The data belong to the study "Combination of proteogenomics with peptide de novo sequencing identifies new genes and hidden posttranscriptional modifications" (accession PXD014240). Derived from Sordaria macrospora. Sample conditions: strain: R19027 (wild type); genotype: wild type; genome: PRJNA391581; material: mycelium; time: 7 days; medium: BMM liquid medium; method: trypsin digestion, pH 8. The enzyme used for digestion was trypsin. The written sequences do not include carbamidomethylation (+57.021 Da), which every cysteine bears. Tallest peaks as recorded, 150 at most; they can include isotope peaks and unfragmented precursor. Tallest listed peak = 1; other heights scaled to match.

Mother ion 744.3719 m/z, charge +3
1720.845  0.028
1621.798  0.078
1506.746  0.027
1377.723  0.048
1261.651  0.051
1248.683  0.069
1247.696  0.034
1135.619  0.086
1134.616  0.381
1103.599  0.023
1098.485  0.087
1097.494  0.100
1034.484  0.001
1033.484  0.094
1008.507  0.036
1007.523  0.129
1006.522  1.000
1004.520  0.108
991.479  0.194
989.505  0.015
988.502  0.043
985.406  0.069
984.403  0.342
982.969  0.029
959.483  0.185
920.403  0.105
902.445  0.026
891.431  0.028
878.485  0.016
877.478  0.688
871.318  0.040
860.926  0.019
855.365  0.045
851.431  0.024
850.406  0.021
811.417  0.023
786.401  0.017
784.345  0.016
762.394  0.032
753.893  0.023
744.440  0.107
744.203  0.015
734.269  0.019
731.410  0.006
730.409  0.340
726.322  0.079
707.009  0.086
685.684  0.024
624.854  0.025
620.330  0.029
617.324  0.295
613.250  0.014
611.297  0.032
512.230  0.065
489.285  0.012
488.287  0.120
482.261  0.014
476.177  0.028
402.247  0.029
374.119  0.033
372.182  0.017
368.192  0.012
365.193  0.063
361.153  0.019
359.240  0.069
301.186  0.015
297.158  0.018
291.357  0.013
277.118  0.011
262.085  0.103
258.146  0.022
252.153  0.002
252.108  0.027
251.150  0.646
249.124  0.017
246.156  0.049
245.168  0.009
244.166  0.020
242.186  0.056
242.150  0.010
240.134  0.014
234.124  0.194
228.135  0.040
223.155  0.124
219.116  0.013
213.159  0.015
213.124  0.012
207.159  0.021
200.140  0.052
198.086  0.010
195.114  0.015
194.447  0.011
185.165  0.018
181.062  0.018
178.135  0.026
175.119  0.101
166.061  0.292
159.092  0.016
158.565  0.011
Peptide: IHNM[+15.9949]VDEELKEFLEEIAR
Assignment confidence: 99%
Modifications: oxidation on M4; Molecular formula: C97H155N25O33S; Error: -0.1 ppm; Share of listed intensity explained: 67%; Protein: Uncharacterized protein (SMACR_01351, A0A8S8ZR45); Residues: 515-532; Species: Sordaria macrospora
Assigned peaks: 175.119 y1+, 223.155 a2+, 240.134 internal KE-H2O, 242.186 internal LK, 246.156 y2+, 249.124 internal EF-CO, 251.150 b2+, 252.108 internal HN, 252.153 b2+ isotope, 258.146 internal KE, 262.085 internal NM[+15.9949], 277.118 internal EF, 359.240 y3+, 361.153 internal NM[+15.9949]V, 365.193 b3+, 374.119 internal DEE, 476.177 internal NM[+15.9949]VD, 488.287 y4+, 512.230 b4+, 611.297 b5+, 617.324 y5+, 726.322 b6+, 730.409 y6+, 731.410 y6+ isotope, 851.431 y14-H2O++, 855.365 b7+, 877.478 y7+, 878.485 y7+ isotope, 984.403 b8+, 985.406 b8+ isotope, 988.502 y8-H2O+, 989.505 y8-H2O+ isotope, 1006.522 y8+, 1007.523 y8+ isotope, 1097.494 b9+, 1134.616 y9+, 1135.619 y9+ isotope, 1247.696 y10+